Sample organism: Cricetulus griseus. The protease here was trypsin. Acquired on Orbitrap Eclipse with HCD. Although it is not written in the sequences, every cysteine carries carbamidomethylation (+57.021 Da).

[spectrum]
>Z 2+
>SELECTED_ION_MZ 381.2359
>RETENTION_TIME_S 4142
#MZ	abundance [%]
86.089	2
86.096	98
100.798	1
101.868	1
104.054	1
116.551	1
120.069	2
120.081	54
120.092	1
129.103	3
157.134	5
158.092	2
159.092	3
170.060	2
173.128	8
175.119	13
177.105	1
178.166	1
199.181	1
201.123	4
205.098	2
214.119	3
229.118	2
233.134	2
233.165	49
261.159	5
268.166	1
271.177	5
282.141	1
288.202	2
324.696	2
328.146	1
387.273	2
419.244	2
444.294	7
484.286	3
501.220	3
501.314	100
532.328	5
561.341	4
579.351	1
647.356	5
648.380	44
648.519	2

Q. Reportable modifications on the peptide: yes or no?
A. None.

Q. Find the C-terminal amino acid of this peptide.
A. Arginine (R)

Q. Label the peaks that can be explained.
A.
175.119	y1 +R
288.202	y2 +L
387.273	y3 +V
444.294	y4 +G
501.314	y5 +G
648.380	y6 +F
324.696	y6++
261.159	b2 +LF
158.092	y1-NH3
271.177	y2-NH3
484.286	y5-NH3
233.165	a2
205.098	int FG
214.119	int GGV
86.096	imm L/I
120.081	imm F

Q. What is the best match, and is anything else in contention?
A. LFGGVLR
ID confidence: near certain
Other contenders: n/a